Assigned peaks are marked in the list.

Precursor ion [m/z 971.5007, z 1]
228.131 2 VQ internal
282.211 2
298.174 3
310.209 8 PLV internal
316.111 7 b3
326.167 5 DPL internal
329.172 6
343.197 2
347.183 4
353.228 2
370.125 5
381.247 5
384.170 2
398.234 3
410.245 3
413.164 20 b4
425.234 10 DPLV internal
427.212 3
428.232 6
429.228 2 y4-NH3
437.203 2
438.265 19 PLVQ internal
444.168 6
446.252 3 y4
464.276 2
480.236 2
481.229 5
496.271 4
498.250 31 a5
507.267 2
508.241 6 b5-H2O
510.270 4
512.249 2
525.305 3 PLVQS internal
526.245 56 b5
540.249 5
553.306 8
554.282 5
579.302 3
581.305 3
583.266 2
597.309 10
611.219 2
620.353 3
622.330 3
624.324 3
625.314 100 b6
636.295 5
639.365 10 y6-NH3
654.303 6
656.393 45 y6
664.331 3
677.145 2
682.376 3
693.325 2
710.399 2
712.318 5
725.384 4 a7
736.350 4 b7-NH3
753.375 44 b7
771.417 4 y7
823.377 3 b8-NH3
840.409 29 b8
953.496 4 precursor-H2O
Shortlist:
#1 AEDPLVQSL	99%
Calculated mass: 970.4971 Da | Share of listed intensity explained: 74% | Bond coverage: 7 of 8 | Protein's organism: Homo sapiens | Neutral mass: 970.493 Da

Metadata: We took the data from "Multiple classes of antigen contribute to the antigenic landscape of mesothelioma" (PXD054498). The material is from Homo sapiens. Sample details: material: pleural effusion cells; clinical group: epithelioid malignant pleural mesothelioma; extract: HLA class I peptides (W6/32 immunoprecipitation). Digestion protocol: none (no protease). Measured on Bruker Daltonics timsTOF series.